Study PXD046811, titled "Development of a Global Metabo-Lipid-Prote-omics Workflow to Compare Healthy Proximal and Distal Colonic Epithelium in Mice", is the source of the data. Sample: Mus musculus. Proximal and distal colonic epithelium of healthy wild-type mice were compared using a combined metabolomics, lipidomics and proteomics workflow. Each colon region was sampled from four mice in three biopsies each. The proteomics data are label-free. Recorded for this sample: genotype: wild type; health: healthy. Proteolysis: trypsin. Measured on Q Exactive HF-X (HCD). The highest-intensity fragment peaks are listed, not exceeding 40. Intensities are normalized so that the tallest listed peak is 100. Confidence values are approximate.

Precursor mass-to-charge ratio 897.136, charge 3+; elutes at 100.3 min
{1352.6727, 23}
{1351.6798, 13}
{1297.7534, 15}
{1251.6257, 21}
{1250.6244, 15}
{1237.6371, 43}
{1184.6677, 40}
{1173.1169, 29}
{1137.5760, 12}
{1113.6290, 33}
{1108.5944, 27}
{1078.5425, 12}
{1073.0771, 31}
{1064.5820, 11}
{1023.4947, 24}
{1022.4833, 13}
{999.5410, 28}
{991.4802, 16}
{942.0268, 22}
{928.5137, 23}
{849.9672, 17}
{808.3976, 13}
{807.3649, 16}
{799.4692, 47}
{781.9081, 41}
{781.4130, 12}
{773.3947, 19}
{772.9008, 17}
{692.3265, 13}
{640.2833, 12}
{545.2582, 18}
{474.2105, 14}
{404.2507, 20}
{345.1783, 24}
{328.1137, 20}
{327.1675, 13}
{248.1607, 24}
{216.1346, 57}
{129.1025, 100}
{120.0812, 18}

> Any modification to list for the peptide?
Yes - carbamidomethylation on C10.

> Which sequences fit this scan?
SKEEAFDAIC[Carbamidomethyl]QLIAGKEPANIGVTK (near certain)

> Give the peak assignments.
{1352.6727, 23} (?)
{1351.6798, 13} (?)
{1297.7534, 15} (y13)
{1251.6257, 21} (?)
{1250.6244, 15} (?)
{1237.6371, 43} (y23^2)
{1184.6677, 40} (y12)
{1173.1169, 29} (y22^2)
{1137.5760, 12} (?)
{1113.6290, 33} (y11)
{1108.5944, 27} (y21^2)
{1078.5425, 12} (?)
{1073.0771, 31} (y20^2)
{1064.5820, 11} (?)
{1023.4947, 24} (?)
{1022.4833, 13} (?)
{999.5410, 28} (y19^2)
{991.4802, 16} (b9)
{942.0268, 22} (y18^2)
{928.5137, 23} (y9)
{849.9672, 17} (y16^2)
{808.3976, 13} (b15-H2O^2)
{807.3649, 16} (?)
{799.4692, 47} (y8)
{781.9081, 41} (?)
{781.4130, 12} (?)
{773.3947, 19} (?)
{772.9008, 17} (?)
{692.3265, 13} (b6)
{640.2833, 12} (b11^2)
{545.2582, 18} (b5)
{474.2105, 14} (?)
{404.2507, 20} (y4)
{345.1783, 24} (b3)
{328.1137, 20} (?)
{327.1675, 13} (b3-H2O)
{248.1607, 24} (y2)
{216.1346, 57} (b2)
{129.1025, 100} (y1-H2O)
{120.0812, 18} (immonium F)

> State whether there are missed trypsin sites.
It contains 2, located after K2 and K16.

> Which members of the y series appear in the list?
y2, y4, y8, y9, y11, y12, y13, y16, y18, y19, y20, y21, y22 and y23.

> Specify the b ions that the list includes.
b2, b3, b5, b6, b9 and b11.